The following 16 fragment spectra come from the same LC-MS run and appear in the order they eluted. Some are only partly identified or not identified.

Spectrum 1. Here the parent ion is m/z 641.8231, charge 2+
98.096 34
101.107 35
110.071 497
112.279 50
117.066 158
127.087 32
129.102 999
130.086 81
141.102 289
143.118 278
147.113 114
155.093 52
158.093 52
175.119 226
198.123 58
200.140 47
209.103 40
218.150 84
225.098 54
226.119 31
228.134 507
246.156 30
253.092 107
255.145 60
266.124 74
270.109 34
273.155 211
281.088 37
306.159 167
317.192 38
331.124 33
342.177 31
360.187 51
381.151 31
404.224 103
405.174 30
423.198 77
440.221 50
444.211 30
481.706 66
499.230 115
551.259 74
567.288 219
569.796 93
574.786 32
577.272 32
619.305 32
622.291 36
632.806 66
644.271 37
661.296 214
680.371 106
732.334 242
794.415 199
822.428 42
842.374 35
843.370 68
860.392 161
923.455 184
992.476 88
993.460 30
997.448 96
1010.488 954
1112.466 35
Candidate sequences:
  [Carbamidomethyl]-SKSENLYSAAR | 0.80
Marked peaks:
1010.488,y9
175.119,y1
567.288,y5
273.155,b2
794.415,y7
923.455,y8
117.066,a1
680.371,y6
404.224,y4
569.796,y10++
992.476,y9-H2O
255.145,b2-H2O
158.093,y1-NH3
360.187,b3
317.192,y3
101.107,K immonium
331.124,int. SEN
342.177,b3-H2O
993.460,y9-NH3
444.211,int. SENL
246.156,y2

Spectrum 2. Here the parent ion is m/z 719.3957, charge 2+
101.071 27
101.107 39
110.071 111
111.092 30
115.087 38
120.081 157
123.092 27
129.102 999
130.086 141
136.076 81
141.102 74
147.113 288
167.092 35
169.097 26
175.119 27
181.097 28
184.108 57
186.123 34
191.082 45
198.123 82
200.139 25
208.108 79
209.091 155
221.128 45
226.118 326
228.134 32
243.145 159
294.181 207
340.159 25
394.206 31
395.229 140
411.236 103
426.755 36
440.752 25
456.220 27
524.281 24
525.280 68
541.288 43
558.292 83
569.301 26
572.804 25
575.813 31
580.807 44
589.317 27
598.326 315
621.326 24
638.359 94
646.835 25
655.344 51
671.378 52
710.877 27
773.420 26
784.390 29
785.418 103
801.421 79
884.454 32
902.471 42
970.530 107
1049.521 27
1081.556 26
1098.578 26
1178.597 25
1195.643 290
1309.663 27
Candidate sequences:
  KNPQK[Carbamidomethyl]NLYTFK | 0.75
Marked peaks:
129.102,y1-H2O
226.118,b2-NH3
598.326,y9++
1195.643,y9
147.113,y1
294.181,y2
243.145,b2
120.081,F immonium
130.086,y1-NH3
395.229,y3
970.530,y7
411.236,int. PQK[Carbamidomethyl]
785.418,y6
638.359,int. PQK[Carbamidomethyl]NL
558.292,y4
136.076,Y immonium
801.421,int. PQK[Carbamidomethyl]NLY
525.280,int. NPQK[Carbamidomethyl]
671.378,y5
655.344,y10++
541.288,y8-NH3++
101.107,a1
228.134,int. NL
710.877,parent-NH3++
589.317,y9-H2O++
101.071,Q immonium
1081.556,y8-NH3
200.139,int. NL-CO
440.752,b7++
572.804,b9++
340.159,int. NPQ
646.835,y10-NH3++

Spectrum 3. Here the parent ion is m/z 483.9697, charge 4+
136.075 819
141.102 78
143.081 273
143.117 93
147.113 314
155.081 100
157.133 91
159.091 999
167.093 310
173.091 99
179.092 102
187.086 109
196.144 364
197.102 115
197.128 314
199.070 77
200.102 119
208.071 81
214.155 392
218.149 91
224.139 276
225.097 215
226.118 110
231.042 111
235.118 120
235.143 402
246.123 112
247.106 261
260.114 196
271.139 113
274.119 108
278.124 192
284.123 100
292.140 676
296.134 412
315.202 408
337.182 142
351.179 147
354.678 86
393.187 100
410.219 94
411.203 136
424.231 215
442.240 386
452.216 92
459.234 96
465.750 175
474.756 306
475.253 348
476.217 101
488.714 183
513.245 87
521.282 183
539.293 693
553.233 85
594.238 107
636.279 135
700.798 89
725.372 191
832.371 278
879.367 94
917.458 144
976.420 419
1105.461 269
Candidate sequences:
  AAQYVASHPGEVC[Glutathione]PAK | 0.35
Marked peaks:
136.075,Y immonium
315.202,y3
147.113,y1
143.081,b2
1105.461,y8
271.139,b3
218.149,y2
700.798,y11++
553.233,y8++

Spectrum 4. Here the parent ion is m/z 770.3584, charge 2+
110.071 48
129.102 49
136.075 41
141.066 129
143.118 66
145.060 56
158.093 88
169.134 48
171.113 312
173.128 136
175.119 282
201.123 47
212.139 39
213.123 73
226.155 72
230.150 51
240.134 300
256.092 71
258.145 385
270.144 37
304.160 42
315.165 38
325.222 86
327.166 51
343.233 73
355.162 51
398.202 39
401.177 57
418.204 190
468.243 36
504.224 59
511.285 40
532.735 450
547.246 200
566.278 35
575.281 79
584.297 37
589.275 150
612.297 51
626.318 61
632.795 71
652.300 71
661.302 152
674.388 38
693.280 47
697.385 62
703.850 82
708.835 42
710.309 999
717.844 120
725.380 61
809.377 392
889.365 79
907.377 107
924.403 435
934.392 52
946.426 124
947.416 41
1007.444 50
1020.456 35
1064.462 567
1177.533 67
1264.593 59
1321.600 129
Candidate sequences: unidentified

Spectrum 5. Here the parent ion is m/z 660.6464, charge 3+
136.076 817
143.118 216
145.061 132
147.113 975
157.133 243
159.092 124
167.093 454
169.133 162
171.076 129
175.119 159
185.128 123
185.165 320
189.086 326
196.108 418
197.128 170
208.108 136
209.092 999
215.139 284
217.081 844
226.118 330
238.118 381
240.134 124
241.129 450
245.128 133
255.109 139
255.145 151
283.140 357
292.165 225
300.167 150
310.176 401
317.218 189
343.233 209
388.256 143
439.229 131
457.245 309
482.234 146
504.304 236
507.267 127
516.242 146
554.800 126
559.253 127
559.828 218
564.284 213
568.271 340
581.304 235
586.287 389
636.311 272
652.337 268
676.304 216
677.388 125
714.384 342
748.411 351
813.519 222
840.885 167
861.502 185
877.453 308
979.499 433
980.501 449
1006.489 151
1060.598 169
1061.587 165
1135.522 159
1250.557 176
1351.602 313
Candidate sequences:
  [Carbamidomethyl]-NKSEITDEEYKEFYK | 0.60
  NK[Carbamidomethyl]SEITDEEYKEFYK | 0.10
Localization is not certain.
Marked peaks (best match):
147.113,y1
136.076,Y immonium
310.176,y2
586.287,y4
283.140,b2-NH3
714.384,y5
568.271,y8++
1351.602,y10
457.245,y3
877.453,y6
292.165,y2-H2O
676.304,y10++
1250.557,y9
840.885,y13++
1135.522,y8
1006.489,y7
300.167,b2
516.242,b4
439.229,y6++

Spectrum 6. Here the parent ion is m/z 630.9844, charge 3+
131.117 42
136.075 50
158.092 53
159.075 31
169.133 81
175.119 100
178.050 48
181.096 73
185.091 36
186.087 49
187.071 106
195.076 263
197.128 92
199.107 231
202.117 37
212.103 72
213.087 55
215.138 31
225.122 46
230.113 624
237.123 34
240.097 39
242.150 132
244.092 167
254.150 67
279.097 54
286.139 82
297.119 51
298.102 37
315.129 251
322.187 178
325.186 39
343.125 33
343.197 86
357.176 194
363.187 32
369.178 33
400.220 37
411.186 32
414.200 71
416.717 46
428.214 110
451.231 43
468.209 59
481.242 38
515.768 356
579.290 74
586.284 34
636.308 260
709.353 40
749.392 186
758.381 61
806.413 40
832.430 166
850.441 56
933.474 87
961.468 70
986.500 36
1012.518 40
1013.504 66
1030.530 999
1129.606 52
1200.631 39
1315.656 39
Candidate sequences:
  TQLQDAVPM[Carbamidomethyl]TLGQEFR | 0.30
Marked peaks:
230.113,b2
636.308,y5
315.129,int. QDA
357.176,int. LQD
749.392,y6
322.187,y2
832.430,y7-H2O
428.214,int. LQDA
175.119,y1
343.197,b3
286.139,int. DAV
579.290,y4
212.103,b2-H2O
414.200,int. QDAV
850.441,y7
213.087,b2-NH3
158.092,y1-NH3
416.717,y7-H2O++
451.231,y3
325.186,b3-H2O
400.220,int. TLGQ
202.117,a2
586.284,b5

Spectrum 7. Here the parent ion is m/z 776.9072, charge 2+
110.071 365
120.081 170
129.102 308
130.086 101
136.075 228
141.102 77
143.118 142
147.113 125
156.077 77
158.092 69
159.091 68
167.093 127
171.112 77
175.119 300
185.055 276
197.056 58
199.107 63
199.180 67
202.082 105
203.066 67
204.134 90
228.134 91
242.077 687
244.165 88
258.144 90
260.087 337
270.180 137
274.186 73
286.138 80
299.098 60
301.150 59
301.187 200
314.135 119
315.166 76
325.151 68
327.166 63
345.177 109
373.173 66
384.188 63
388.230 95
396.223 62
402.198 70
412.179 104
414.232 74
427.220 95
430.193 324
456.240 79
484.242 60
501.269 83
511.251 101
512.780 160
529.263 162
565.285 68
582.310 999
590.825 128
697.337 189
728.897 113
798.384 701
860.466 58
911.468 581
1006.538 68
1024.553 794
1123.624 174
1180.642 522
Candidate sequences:
  DSGLGVLITDH[Carbamidomethyl]NVR | 0.75
Marked peaks:
582.310,y4
1024.553,y8
798.384,y6
242.077,b3-H2O
911.468,y7
1180.642,y10
110.071,H immonium
260.087,b3
430.193,b5
175.119,y1
185.055,b2-H2O
697.337,y5
1123.624,y9
529.263,b6
512.780,y8++
143.118,int. GL-CO
270.180,int. LGV
590.825,y10++
345.177,a4
412.179,b5-H2O
511.251,b6-H2O
388.230,y3
228.134,int. GLG
258.144,int. SGL
501.269,a6
456.240,y7++
171.112,int. GL
315.166,int. SGLG
274.186,y2
402.198,a5
158.092,y1-NH3
565.285,y4-NH3
1006.538,y8-H2O
203.066,b2
373.173,b4

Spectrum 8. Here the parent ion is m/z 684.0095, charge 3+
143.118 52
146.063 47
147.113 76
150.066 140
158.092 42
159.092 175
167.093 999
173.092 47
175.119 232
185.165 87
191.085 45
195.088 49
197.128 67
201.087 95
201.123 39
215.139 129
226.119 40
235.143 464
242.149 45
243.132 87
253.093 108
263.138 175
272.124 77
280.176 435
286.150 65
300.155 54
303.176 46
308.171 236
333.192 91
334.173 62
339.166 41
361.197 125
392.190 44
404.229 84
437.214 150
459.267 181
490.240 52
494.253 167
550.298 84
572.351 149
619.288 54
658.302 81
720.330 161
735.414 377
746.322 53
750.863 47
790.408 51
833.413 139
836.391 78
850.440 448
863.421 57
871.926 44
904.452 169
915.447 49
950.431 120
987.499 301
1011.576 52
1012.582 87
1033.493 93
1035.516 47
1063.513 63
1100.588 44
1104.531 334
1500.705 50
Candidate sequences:
  [Carbamidomethyl]-HIEINGDNLHDYLGVQR | 0.60
  H[Carbamidomethyl]IEINGDNLHDYLGVQR | 0.30
Localization is not certain.
Marked peaks (best match):
167.093,a1
850.440,y7
280.176,a2
735.414,y6
987.499,y8
308.171,b2
175.119,y1
459.267,y4
494.253,y8++
437.214,b3
572.351,y5
833.413,y7-NH3
215.139,int. IE-CO
950.431,b8
253.093,int. HD
243.132,int. IE
550.298,b4
658.302,b11++
836.391,b7
286.150,y2-NH3
1063.513,b9
334.173,int. YLG
1500.705,y13
195.088,b1
750.863,y13++
1035.516,a9
303.176,y2
1100.588,y9
871.926,y15++
158.092,y1-NH3

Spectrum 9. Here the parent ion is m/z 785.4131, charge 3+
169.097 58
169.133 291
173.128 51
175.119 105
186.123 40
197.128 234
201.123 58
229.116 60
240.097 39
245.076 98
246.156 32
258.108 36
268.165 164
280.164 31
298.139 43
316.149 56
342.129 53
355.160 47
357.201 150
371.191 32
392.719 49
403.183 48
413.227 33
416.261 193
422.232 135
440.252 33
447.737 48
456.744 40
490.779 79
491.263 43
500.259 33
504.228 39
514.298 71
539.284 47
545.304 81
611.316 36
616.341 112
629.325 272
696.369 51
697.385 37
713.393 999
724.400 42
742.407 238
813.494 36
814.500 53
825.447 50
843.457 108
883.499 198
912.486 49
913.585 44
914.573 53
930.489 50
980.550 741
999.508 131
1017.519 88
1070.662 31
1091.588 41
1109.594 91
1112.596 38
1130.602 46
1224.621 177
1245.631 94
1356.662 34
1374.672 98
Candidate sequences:
  [Carbamidomethyl]-KGGTIDITSSIDEPVAPAEGIAR | 0.70
  K[Carbamidomethyl]GGTIDITSSIDEPVAPAEGIAR | 0.05
Localization is not certain.
Marked peaks (best match):
713.393,y7
980.550,y10
169.133,int. PV-CO
629.325,b6
742.407,b7
197.128,int. PV
883.499,y9
416.261,y4
1224.621,y12
268.165,int. PVA
357.201,y7++
422.232,b8++
999.508,b10-H2O
616.341,y6
843.457,b8
175.119,y1
245.076,int. DE
1374.672,b13
1245.631,b12
1109.594,y11
1017.519,b10
545.304,y5
490.779,y10++
514.298,b5
229.116,int. ID
169.097,int. AP
201.123,int. SI
316.149,int. SID
342.129,int. DEP
173.128,int. SI-CO
696.369,y7-NH3
930.489,b9
825.447,b8-H2O
392.719,y8++
912.486,b9-H2O
403.183,int. SSID
539.284,int. PAEGIA
355.160,int. PAEG
1130.602,b11
298.139,int. PAE
724.400,b7-H2O
1091.588,y11-H2O
456.744,b9-H2O++
186.123,b1
240.097,int. AEG-H2O
1112.596,b11-H2O
258.108,int. AEG
611.316,b6-H2O
1356.662,b13-H2O
413.227,b8-H2O++
500.259,b10-H2O++
246.156,y2
371.191,int. AEGI

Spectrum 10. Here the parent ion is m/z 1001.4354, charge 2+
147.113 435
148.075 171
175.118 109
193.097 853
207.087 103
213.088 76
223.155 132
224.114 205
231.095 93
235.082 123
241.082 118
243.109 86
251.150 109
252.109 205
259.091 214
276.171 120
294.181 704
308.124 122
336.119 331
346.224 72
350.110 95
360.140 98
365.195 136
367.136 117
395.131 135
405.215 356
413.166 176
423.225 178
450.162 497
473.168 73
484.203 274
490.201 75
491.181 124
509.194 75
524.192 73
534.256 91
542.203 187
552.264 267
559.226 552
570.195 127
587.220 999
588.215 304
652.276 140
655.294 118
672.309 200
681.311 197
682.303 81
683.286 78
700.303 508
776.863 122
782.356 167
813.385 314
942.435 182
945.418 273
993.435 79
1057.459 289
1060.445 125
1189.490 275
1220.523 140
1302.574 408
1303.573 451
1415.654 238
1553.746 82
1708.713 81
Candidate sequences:
  [Carbamidomethyl]-YDNHLLEDYTEEEFK | 0.70
Marked peaks:
587.220,b4
193.097,a1
294.181,y2
559.226,a4
700.303,b5
450.162,b3
1303.573,b10-H2O
147.113,y1
1302.574,y10
405.215,y3-H2O
336.119,b2
813.385,b6
1057.459,b8
1189.490,y9
945.418,y7
552.264,y4
1415.654,y11
259.091,int. EE
252.109,int. NH
224.114,int. NH-CO
672.309,a5
681.311,y5
942.435,b7
423.225,y3
782.356,y6
1220.523,b9
652.276,b10-H2O++
365.195,int. NHL
223.155,int. HL-CO
570.195,b4-NH3
1060.445,y8
308.124,a2
776.863,y12++
276.171,y2-H2O
241.082,int. EE-H2O
367.136,int. DNH
251.150,int. HL
360.140,int. TEE
231.095,int. TE
534.256,y4-H2O
682.303,b5-H2O
1708.713,b13
683.286,b5-NH3
213.088,int. TE-H2O

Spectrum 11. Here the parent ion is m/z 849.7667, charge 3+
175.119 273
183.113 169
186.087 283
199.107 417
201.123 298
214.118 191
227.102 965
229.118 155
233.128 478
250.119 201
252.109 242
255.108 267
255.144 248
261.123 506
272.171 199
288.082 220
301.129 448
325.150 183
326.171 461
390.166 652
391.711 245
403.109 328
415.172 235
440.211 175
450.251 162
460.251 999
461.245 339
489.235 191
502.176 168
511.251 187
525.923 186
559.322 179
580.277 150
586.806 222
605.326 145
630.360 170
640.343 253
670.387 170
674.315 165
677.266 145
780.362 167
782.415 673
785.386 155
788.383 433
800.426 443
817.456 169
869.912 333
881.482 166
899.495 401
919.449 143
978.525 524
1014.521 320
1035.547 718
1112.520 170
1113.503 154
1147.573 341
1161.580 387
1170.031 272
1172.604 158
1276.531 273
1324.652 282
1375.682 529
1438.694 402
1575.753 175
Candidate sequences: unknown

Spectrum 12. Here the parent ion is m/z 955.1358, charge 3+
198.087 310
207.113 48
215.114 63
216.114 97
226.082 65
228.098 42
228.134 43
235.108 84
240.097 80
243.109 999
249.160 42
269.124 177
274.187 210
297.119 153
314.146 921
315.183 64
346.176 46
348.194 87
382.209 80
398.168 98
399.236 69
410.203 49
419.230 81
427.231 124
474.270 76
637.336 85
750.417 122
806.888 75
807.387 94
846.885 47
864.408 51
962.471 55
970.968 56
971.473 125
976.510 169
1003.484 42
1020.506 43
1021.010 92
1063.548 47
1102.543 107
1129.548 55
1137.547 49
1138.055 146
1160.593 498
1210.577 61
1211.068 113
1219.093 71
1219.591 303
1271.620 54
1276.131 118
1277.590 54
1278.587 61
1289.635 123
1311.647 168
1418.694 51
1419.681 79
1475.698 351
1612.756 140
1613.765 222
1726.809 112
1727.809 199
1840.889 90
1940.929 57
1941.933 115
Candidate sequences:
  [Carbamidomethyl]-GQAIYAYVTLNHGEEPSPELYAEVR | 0.70
Marked peaks:
243.109,b2
314.146,b3
1160.593,y10
1475.698,y13
1613.765,y14 iso1
274.187,y2
1727.809,y15 iso1
976.510,y8
297.119,b3-NH3
1612.756,y14
971.473,y17++ iso1
427.231,b4
1289.635,y11
750.417,y6
1941.933,y17 iso1
1726.809,y15
398.168,int. YAY
807.387,y14++ iso1
1021.010,y18++ iso1
348.194,int. AIY
637.336,y5
235.108,int. YA
419.230,int. AIYA
474.270,y4
806.888,y14++
1219.093,y21++
399.236,a4
226.082,b2-NH3
215.114,a2
1210.577,y21-NH3++
1940.929,y17
970.968,y17++
962.471,y17-NH3++
1271.620,y11-H2O
1418.694,y12
1137.547,y20++
410.203,b4-NH3
207.113,int. YA-CO
1063.548,y9
228.134,int. LN
1020.506,y18++

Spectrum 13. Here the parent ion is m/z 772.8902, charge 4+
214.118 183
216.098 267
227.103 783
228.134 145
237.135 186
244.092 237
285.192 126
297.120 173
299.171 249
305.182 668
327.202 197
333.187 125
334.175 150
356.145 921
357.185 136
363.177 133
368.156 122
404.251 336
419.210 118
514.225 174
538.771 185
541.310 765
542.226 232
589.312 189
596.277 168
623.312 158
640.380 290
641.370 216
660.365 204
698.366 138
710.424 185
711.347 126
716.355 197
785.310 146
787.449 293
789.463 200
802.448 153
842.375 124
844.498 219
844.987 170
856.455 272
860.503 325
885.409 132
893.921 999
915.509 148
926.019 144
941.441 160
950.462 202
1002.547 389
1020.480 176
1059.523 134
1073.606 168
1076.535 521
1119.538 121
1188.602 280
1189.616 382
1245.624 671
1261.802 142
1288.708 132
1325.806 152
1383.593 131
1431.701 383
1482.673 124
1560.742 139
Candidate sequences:
  [Carbamidomethyl]-VKNELSQYGILPEEWGGESQFVHVSAK | 0.40
  VK[Carbamidomethyl]NELSQYGILPEEWGGESQFVHVSAK | 0.25
Localization is not certain.
Marked peaks (best match):
893.921,y16++
356.145,int. PEE
227.103,int. PE
541.310,y5
1245.624,y12
305.182,y3
1076.535,b9
1002.547,y9
1431.701,y13
1189.616,b10
404.251,y4
787.449,y7
640.380,y6
1188.602,y11
856.455,b7
216.098,int. SQ
244.092,int. NE
542.226,int. PEEW
641.370,b5
950.462,y17++
716.355,y13++
237.135,int. VH
538.771,b9++
596.277,y16+++
623.312,y12++
334.175,int. YGI
915.509,y8
1560.742,y14
1059.523,b9-NH3
885.409,y16-NH3++
285.192,b2

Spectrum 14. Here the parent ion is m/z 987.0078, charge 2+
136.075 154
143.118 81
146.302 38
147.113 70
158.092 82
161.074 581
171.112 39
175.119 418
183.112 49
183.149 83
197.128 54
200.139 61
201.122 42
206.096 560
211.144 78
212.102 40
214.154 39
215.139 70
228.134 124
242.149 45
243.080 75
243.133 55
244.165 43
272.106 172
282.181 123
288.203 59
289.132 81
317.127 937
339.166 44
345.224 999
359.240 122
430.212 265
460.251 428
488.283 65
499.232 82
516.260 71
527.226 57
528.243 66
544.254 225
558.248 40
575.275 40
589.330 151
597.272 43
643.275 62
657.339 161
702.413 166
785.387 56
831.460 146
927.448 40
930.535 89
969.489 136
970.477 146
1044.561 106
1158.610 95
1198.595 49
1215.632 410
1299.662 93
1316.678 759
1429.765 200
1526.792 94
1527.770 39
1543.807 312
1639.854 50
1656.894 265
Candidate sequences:
  [Carbamidomethyl]-MQLNITGNNVEITEALR | 0.65
Marked peaks:
317.127,b2
1316.678,y12
161.074,a1
175.119,y1
1215.632,y11
1543.807,y14
1656.894,y15
430.212,b3
544.254,b4
1429.765,y13
702.413,y6
657.339,b5
589.330,y5
831.460,y7
228.134,int. LN
359.240,y3
1044.561,y9
1158.610,y10
1526.792,y14-NH3
1299.662,y12-NH3
158.092,y1-NH3
289.132,a2
516.260,a4
215.139,int. IT
488.283,y4
200.139,int. LN-CO
288.203,y2
527.226,b4-NH3
243.133,int. EI
197.128,int. IT-H2O
1639.854,y15-NH3
242.149,int. QL
214.154,int. QL-CO

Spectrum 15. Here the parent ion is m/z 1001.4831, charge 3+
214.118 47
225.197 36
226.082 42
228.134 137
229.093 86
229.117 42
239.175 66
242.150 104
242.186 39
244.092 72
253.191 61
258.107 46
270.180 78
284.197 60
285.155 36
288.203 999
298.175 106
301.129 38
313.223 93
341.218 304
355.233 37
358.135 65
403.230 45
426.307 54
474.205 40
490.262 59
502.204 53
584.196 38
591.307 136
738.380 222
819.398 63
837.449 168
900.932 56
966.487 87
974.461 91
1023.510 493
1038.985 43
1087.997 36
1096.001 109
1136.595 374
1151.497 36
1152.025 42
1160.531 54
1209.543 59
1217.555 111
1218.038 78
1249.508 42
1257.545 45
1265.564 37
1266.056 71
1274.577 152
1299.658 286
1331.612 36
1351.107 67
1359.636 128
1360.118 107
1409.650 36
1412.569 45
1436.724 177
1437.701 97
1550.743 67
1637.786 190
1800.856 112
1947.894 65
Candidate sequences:
  ALVGINNENEFYSNHYLGEVFTSDIR as its M+1 isotope | 0.95
Marked peaks:
288.203,y2
1023.510,y9
1136.595,y10
341.218,b4
1299.658,y11
738.380,y6
1637.786,y14
1436.724,y12
837.449,y7
1274.577,y21++
228.134,int. IN
591.307,y5
1359.636,y23++
1800.856,y15
1217.555,y20++
1096.001,y18++
313.223,a4
974.461,y16++
966.487,y8
229.093,int. NN
270.180,int. LVG
244.092,int. NE
1266.056,y21-NH3++
1351.107,y23-NH3++
1550.743,y13
358.135,int. NNE
819.398,y14++
284.197,b3
490.262,y4
900.932,y15++
1160.531,y19++
502.204,int. YSNH
403.230,y3
1038.985,y17++
1152.025,y19-NH3++
226.082,int. NE-H2O
229.117,int. EV
301.129,int. HY
1265.564,y21-H2O++
285.155,int. GIN

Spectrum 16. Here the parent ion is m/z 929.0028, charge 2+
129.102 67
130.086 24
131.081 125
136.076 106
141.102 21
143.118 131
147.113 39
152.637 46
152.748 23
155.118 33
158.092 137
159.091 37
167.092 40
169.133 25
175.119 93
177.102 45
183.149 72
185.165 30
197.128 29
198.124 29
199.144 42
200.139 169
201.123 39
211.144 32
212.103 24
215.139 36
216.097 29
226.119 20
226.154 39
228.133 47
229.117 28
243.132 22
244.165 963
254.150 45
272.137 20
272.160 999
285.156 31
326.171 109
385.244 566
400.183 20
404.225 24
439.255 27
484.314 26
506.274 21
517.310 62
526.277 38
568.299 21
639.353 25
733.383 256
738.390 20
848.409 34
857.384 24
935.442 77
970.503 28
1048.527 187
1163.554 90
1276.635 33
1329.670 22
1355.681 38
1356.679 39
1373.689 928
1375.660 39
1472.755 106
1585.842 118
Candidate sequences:
  [Carbamidomethyl]-TILVPIDISDSELTQR | 0.70
Marked peaks:
272.160,b2
244.165,a2
1373.689,y12
385.244,b3
733.383,y6
1048.527,y9
158.092,y1-NH3
131.081,a1
1585.842,y14
326.171,int. PID
1472.755,y13
175.119,y1
1163.554,y10
935.442,y8
183.149,int. PI-CO
517.310,y4
254.150,b2-H2O
1356.679,y12-H2O iso1
201.123,int. IS
1355.681,y12-H2O
215.139,int. LT
848.409,y7
1276.635,y11
211.144,int. PI
197.128,int. VP
229.117,int. ID
439.255,int. PIDI
484.314,b4
169.133,int. VP-CO
404.225,y3
243.132,int. EL

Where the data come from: Sample origin: Escherichia coli. Proteins were proteolysed with trypsin. Precursors were fragmented using HCD; instrument: Q Exactive.